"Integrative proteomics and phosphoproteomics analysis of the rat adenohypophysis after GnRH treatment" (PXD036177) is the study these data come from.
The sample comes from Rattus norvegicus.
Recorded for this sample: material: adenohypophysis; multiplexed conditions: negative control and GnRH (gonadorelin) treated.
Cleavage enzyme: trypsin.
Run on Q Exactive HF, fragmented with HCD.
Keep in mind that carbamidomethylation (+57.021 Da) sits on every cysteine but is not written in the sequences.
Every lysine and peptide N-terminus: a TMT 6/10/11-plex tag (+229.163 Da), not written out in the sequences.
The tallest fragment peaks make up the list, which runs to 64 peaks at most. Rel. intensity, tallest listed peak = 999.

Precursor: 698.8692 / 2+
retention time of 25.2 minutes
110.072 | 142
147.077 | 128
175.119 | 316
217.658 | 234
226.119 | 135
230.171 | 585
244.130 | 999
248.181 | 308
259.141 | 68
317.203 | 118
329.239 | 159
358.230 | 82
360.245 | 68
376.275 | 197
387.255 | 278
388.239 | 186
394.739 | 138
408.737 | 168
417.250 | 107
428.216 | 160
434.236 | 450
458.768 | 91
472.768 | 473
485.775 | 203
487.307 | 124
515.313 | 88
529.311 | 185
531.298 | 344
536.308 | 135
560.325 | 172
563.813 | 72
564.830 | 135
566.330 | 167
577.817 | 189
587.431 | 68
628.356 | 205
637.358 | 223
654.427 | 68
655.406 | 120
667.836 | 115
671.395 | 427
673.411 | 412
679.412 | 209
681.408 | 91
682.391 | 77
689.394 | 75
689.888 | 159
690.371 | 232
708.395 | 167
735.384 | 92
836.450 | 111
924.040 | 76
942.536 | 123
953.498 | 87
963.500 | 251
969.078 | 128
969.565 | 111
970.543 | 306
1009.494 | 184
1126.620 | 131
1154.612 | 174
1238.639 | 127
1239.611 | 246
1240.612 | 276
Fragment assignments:
m/z 175.119: y1
m/z 230.171: whole tag
m/z 259.141: y2-17
m/z 317.203: b1
m/z 360.245: a2
m/z 388.239: b2
m/z 434.236: y4
m/z 735.384: b5
m/z 963.500: b7
m/z 1009.494: y9
Top hit: SAPSYLDSATR
Estimated confidence: 0.90
Molecular formula: C57[13C]4H98N15[15N]O21 | Monoisotopic mass: 1395.7197 Da | Error: +3.0 ppm | Explained intensity: 19% | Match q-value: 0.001 | Source protein: Protein phosphatase 6, regulatory subunit 1 (Ppp6r1, A0ABK0LTU6) | Location: 821-831 | Protein's organism: Rattus norvegicus | Residues the ladder does not order: P3-Y5, L6-D7, S8-T10